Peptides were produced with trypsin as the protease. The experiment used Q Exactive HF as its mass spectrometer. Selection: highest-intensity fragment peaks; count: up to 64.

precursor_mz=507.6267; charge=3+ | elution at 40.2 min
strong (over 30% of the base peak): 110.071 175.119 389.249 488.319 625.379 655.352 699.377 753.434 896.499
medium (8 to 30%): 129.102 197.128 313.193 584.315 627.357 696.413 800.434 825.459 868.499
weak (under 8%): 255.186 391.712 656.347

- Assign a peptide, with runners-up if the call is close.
  LREGQAIGAHVTLR
ID confidence: near certain, 99%
Close rivals: none close

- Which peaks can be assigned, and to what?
  110.07 is immonium H, 175.12 is y1, 313.19 is y5^2, 389.25 is y3, 488.32 is y4, 584.32 is b5, 625.38 is y5, 627.36 is a6, 655.35 is b6, 696.41 is y6, 753.43 is y7, 825.46 is b8, 868.50 is a9, 896.50 is b9

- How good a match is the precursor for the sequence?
  That is an error of 0.0 ppm, since the calculated m/z is 507.6267.

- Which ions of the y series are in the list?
  y1, y3, y4, y5, y6 and y7.

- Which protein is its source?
  Large ribosomal subunit protein uL5 (rplE, A0A147EWI7, Microbacterium testaceum), residues 91 to 104 (not unique: other genes encoding it, 1).

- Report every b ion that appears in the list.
  b5, b6, b8 and b9.